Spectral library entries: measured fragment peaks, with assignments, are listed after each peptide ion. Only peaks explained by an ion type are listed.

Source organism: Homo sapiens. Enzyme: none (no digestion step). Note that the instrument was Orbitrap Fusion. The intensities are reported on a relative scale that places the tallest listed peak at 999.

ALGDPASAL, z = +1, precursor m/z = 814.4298
157.133 285 a2
185.128 309 b2
203.139 62 y2
212.103 69 ASA-H2O internal
230.113 61 ASA internal
238.118 202 PAS-H2O internal
242.149 75 b3
256.129 522 PAS internal
270.108 92 GDP internal
272.160 166 y3-H2O
284.124 88 DPA internal
286.139 183 LGD internal
290.171 97 y3
327.166 568 PASA internal
341.145 118 GDPA internal
343.197 82 y4-H2O
357.176 406 b4
361.207 92 y4
371.156 45 DPAS internal
383.192 139 LGDP internal
426.235 170 a5
440.250 221 y5-H2O
454.229 124 b5
458.261 999 y5
507.252 50 b6-H2O
525.267 284 b6
594.287 112 b7-H2O
612.298 327 b7
665.322 96 b8-H2O
683.333 133 b8
Confidence: very high, 99%

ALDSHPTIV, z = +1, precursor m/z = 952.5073
185.127 50 b2
231.170 101 y2
300.155 59 b3
340.124 61 DSH internal
429.271 256 y4
496.251 999 a5
506.235 366 b5-H2O
524.245 575 b5
704.336 137 b7-H2O
722.345 134 b7
807.433 157 a8
817.413 74 b8-H2O
835.434 77 b8
934.494 96 p-H2O
Confidence: very high, 99%